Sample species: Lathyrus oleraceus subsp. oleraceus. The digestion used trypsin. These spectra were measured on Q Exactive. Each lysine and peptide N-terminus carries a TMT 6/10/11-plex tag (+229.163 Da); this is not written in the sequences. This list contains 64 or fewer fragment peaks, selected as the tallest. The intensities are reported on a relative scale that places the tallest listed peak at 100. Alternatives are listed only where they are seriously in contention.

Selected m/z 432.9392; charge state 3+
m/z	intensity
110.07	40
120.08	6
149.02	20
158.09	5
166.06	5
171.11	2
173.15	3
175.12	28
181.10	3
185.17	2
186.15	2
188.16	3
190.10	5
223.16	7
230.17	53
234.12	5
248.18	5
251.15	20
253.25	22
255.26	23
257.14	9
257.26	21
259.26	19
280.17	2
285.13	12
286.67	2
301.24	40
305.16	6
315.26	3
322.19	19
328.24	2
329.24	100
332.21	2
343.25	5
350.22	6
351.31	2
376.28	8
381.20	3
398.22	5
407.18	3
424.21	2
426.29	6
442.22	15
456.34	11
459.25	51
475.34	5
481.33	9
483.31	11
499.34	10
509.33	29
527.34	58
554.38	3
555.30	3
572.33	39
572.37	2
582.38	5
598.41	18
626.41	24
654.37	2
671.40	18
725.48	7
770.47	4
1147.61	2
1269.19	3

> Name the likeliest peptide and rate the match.
VPTVVLHFR
Confidence in the match: 99%
Also possible: none in contention

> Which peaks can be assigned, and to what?
110.07 → imm. H
120.08 → imm. F
158.09 → y1-NH3
175.12 → y1
223.16 → internal LH-CO
230.17 → tag ion
251.15 → internal LH
257.14 → internal HF-CO
285.13 → internal HF
286.67 → y4(2+)
301.24 → a1
305.16 → y2-NH3
322.19 → y2
329.24 → b1
350.22 → internal VLH
398.22 → internal LHF
426.29 → b2
442.22 → y3-NH3
459.25 → y3
499.34 → a3
509.33 → b3-H2O
527.34 → b3
555.30 → y4-NH3
572.33 → y4
598.41 → a4
626.41 → b4
654.37 → y5-NH3
671.40 → y5
725.48 → b5
770.47 → y6

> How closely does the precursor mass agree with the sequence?
Referenced to the computed m/z of 432.9378, the error is +3.1 ppm.